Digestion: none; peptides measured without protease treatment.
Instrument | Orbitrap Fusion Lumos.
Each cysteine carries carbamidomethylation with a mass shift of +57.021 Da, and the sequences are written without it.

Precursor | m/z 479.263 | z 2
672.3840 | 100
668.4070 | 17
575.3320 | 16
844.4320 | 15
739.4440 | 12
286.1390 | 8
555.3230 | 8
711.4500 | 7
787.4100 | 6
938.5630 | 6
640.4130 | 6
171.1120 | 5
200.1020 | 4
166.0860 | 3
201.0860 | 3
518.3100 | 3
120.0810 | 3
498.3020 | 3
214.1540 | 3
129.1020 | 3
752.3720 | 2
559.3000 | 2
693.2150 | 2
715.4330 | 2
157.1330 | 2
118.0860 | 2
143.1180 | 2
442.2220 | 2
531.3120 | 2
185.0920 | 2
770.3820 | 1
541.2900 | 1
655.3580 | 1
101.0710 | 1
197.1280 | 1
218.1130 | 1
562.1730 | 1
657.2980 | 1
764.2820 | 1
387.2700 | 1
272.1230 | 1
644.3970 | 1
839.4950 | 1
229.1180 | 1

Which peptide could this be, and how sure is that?
LGDPGMRVL, probability 99%

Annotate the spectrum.
y6: 672.3840
y5: 575.3320
y8: 844.4320
b3: 286.1390
y7: 787.4100
b2: 171.1120
y4: 518.3100
a2: 143.1180
int PGMR: 442.2220
y7-NH3: 770.3820
int PGMRV: 541.2900
y6-NH3: 655.3580
y3: 387.2700

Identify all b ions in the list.
b2 and b3.

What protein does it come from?
NACHT, LRR and PYD domains-containing protein 3 (NLRP3, Q96P20, Homo sapiens), residues 753 to 761.